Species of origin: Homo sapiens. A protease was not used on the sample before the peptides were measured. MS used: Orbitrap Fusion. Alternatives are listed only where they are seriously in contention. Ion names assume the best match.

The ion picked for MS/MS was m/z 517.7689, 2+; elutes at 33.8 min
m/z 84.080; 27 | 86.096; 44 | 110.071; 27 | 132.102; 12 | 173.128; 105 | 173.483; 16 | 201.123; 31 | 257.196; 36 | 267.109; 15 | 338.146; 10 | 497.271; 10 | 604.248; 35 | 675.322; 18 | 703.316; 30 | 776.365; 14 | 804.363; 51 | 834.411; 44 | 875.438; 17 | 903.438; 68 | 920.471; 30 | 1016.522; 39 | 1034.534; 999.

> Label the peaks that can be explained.
86.096 Imm-L/I, 110.071 Imm-H, 132.102 y1, 173.128 a2, 201.123 b2, 338.146 int AEH, 497.271 y4, 675.322 b6, 776.365 a7, 804.363 b7, 834.411 y7, 875.438 a8, 903.438 b8

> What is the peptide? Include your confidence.
SLAEHHEVL (99%)

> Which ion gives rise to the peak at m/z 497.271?
The peak at m/z 497.271 is assigned to y4, which represents the last 4 residues (HEVL), charge 1+.

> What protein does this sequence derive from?
Queuine tRNA-ribosyltransferase accessory subunit 2 (QTRT2, Q9H974), residues 66 to 74.